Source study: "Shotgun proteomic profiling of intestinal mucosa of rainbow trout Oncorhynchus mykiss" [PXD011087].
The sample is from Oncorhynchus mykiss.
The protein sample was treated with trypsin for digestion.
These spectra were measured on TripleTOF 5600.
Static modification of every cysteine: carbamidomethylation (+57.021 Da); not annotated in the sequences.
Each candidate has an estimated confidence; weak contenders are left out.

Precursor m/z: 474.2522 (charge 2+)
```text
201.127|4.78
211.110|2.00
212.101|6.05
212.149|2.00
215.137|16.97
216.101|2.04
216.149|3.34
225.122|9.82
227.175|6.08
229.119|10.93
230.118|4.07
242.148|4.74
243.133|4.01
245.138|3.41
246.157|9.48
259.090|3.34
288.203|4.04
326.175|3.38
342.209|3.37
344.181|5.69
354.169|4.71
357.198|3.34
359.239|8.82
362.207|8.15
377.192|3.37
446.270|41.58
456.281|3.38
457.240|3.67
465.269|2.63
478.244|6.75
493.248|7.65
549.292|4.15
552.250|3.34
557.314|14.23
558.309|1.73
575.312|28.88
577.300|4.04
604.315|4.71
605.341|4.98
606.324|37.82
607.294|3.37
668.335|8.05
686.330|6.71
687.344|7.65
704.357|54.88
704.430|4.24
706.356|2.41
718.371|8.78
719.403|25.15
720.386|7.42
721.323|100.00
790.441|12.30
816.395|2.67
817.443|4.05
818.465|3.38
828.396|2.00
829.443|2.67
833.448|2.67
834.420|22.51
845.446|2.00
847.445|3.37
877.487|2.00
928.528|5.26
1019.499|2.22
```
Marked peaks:
  246.157 y2 +AR
  377.192 y3 +M
  478.244 y4 +T
  549.292 y5 +A
  721.323 y7 +DG
  834.420 y8 +I
  227.175 b2 +II
  342.209 b3 +D
  816.395 y8-H2O
Peptide call: IIDGATMAR 99%
Mass error: -0.8 ppm
Backbone bonds with an ion: 7 of 8
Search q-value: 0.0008
Residues whose order the peaks leave open: A8-R9